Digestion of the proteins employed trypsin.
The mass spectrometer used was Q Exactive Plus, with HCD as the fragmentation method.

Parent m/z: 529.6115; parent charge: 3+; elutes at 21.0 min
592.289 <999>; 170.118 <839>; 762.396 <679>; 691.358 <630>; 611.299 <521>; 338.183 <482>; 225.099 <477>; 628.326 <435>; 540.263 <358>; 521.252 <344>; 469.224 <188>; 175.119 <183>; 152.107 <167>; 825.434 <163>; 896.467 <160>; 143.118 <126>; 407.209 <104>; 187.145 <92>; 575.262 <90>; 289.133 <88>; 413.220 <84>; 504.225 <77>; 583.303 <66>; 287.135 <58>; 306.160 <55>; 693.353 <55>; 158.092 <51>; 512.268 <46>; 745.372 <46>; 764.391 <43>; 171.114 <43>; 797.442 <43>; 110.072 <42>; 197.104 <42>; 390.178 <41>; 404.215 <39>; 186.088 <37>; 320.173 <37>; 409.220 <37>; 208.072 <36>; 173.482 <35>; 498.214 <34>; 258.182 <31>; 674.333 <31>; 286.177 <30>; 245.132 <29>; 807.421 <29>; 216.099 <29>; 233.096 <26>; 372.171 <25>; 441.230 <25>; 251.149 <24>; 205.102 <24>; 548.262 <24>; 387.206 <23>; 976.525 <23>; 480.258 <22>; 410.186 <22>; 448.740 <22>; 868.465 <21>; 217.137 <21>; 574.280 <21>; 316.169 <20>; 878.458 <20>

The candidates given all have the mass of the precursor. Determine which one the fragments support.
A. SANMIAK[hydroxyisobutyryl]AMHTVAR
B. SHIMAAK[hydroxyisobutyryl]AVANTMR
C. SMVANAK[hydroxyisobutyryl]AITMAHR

B - SHIMAAK[hydroxyisobutyryl]AVANTMR.

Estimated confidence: 0.90
Ion assignments:
imm H 110.072
internal AV-CO 143.118
y1-NH3 158.092
internal AV 171.114
y1 175.119
internal AN 186.088
a2 197.104
internal TM-CO 205.102
internal NT 216.099
internal IM-CO 217.137
b2 225.099
internal TM 233.096
internal IM 245.132
internal HI 251.149
internal AK[hydroxyisobutyryl]-CO 258.182
internal AK[hydroxyisobutyryl] 286.177
internal ANT 287.135
y2-NH3 289.133
y2 306.160
internal IMA 316.169
b3-H2O 320.173
b3 338.183
internal IMAA 387.206
y3-NH3 390.178
b7-H2O 2+ 404.215
y3 407.209
b7 2+ 413.220
a4 441.230
b8 2+ 448.740
b4 469.224
y8-NH3 2+ 480.258
y4-NH3 504.225
a5 512.268
y4 521.252
b5 540.263
y5-H2O 574.280
y5-NH3 575.262
a6 583.303
y5 592.289
b6 611.299
y6-NH3 674.333
y6 691.358
y7-NH3 745.372
y7 762.396
b7-H2O 807.421
b7 825.434
b8-H2O 878.458
b8 896.467
y8 976.525